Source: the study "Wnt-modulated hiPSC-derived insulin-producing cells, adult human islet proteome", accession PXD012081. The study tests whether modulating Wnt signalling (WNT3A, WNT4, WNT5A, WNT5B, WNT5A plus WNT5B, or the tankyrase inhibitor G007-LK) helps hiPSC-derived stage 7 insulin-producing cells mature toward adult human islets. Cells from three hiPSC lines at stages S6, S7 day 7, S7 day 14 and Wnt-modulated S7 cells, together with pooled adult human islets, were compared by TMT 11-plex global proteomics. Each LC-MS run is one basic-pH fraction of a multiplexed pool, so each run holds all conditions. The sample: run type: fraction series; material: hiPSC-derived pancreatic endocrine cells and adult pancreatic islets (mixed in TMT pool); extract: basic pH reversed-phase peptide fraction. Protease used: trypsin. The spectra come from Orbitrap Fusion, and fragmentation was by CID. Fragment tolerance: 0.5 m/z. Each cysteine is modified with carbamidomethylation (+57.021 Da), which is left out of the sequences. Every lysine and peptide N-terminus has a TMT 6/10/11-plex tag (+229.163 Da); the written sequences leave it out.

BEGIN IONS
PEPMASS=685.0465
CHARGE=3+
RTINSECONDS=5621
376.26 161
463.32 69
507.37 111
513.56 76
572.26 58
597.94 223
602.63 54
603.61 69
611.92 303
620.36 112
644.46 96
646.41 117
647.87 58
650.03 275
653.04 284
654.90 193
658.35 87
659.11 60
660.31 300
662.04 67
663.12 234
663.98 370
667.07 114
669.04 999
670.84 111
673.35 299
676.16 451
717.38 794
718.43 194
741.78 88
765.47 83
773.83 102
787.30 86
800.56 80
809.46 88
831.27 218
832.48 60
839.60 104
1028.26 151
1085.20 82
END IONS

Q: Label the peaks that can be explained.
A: 376.26 -> y1 | 507.37 -> y2 | 513.56 -> y7^2+ | 572.26 -> b3 | 611.92 -> b9^2+ | 620.36 -> y3 | 660.31 -> b10-H2O^2+ or b10-NH3^2+ | 669.04 -> b10^2+ | 717.38 -> y4 | 718.43 -> y4 isotope | 741.78 -> y11^2+ | 773.83 -> b12^2+ | 831.27 -> y5 | 839.60 -> b13^2+

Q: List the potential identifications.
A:
1. TQLLNNDGHNPLMK, probability 99%

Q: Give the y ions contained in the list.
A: y1, y2, y3, y4, y5, y7 and y11.

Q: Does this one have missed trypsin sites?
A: Zero.

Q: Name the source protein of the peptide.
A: Dedicator of cytokinesis protein 11 (DOCK11, Q5JSL3), residues 1421 to 1434.